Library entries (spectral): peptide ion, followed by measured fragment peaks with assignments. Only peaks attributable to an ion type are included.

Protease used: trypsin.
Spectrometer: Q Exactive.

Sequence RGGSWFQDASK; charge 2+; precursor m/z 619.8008
(101.072, 14) Imm-Q
(112.087, 3) Imm-R-NH3
(120.081, 44) Imm-F
(129.103, 57) y1-H2O
(130.087, 26) y1-NH3
(147.113, 39) y1
(159.077, 5) internal AS
(159.091, 8) Imm-W
(216.134, 11) y2-H2O
(234.146, 43) y2
(244.092, 4) internal QD
(276.134, 7) internal FQ
(287.173, 2) y3-H2O
(305.183, 18) y3
(341.159, 2) b4-NH3
(358.182, 2) b4
(391.159, 4) internal FQD
(420.211, 5) y4
(516.270, 15) a5
(527.233, 2) b5-NH3
(544.265, 45) b5
(663.338, 38) a6
(691.333, 36) b6
(791.399, 3) a7
(819.388, 17) b7
(917.390, 21) b8-NH3
(934.421, 100) b8
(1005.443, 4) b9
(1064.470, 4) y10-H2O
(1075.471, 3) b10-NH3
(1092.495, 3) b10
Chance of being right: 0.99

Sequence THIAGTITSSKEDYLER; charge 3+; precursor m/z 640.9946
(110.072, 33) Imm-H
(136.076, 20) Imm-Y
(157.134, 8) internal IA-CO
(158.093, 4) y1-NH3
(175.119, 24) y1
(185.129, 5) internal IA
(211.119, 12) a2
(212.103, 7) internal AGT-H2O
(221.103, 6) b2-H2O
(223.155, 10) internal HI-CO
(230.113, 11) internal AGT
(239.114, 100) b2
(242.150, 5) internal IAG
(251.150, 5) internal HI
(343.198, 8) internal IAGT
(352.198, 22) b3
(563.292, 4) b6-H2O
(563.770, 5) y9^2
(580.309, 42) y4
(676.377, 4) b7-H2O
(695.339, 16) y5
(776.881, 4) y14-NH3^2
(824.379, 35) y6
(841.932, 5) y15^2
(952.465, 4) y7
(1039.511, 21) y8
(1126.538, 50) y9
(1209.564, 4) y10-H2O
(1227.584, 83) y10
(1340.667, 4) y11
(1569.767, 26) y14
Chance of being right: 0.99

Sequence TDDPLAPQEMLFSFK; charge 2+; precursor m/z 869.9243
(101.071, 9) Imm-Q
(102.055, 7) Imm-E
(104.054, 6) Imm-M
(120.081, 51) Imm-F
(129.103, 21) y1-H2O
(130.086, 12) y1-NH3
(147.113, 28) y1
(189.088, 6) a2
(217.082, 15) b2
(282.181, 27) internal PLA
(294.183, 8) y2
(326.173, 11) internal DPL
(332.112, 40) b3
(355.163, 63) internal PQE
(381.215, 8) y3
(411.150, 9) b4-H2O
(429.162, 30) b4
(486.202, 10) internal PQEM
(528.284, 13) y4
(599.288, 8) internal PQEML
(613.288, 12) b6
(641.370, 9) y5
(746.358, 10) internal PQEMLF
(1126.566, 100) y9
Chance of being right: 0.99

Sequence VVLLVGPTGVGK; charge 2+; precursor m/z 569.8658
(127.087, 3) internal GP-CO
(129.103, 22) y1-H2O
(130.087, 12) y1-NH3
(147.113, 14) y1
(155.081, 5) internal GP
(171.113, 4) internal PT-CO
(171.149, 86) a2
(185.166, 11) internal VL-CO
(187.108, 3) y2-NH3
(199.108, 6) internal PT
(199.145, 100) b2
(199.181, 27) internal LL-CO
(204.135, 16) y2
(213.160, 14) internal VL
(227.176, 19) internal LL
(238.119, 10) internal GPT-H2O
(256.129, 10) internal GPT
(270.182, 2) internal LVG
(303.203, 8) y3
(312.229, 44) b3
(313.150, 7) internal GPTG
(326.244, 10) internal VLL
(355.198, 7) internal VGPT
(360.226, 21) y4
(397.319, 3) a4
(412.219, 21) internal PTGVG
(425.314, 3) b4
(540.320, 3) y6-H2O
(558.326, 31) y6
(597.335, 4) y7-H2O
(615.347, 76) y7
(714.416, 46) y8
(827.499, 17) y9
(940.580, 17) y10
Chance of being right: 0.99

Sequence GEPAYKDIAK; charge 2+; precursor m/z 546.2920
(102.056, 22) Imm-E
(129.103, 72) y1-H2O
(130.087, 36) y1-NH3
(136.076, 17) Imm-Y
(141.103, 54) internal PA-CO
(147.113, 40) y1
(159.077, 68) a2
(169.097, 52) internal PA
(187.072, 21) b2
(200.140, 10) y2-H2O
(201.124, 5) y2-NH3
(218.150, 25) y2
(229.118, 4) internal DI
(244.129, 6) internal KD
(284.124, 5) b3
(292.167, 16) internal YK
(300.157, 3) internal DIA
(331.234, 20) y3
(332.160, 13) internal PAY
(357.213, 6) internal KDI
(404.732, 3) y7^2
(407.193, 11) internal YKD
(428.253, 9) y4-H2O
(446.261, 25) y4
(478.230, 17) internal AYKD
(520.277, 9) internal YKDI
(574.359, 17) y5
(575.283, 26) internal PAYKD
(646.318, 4) b6
(688.369, 15) internal PAYKDI
(737.420, 55) y6
(761.355, 3) b7
(808.456, 52) y7
(905.513, 100) y8
Chance of being right: 0.99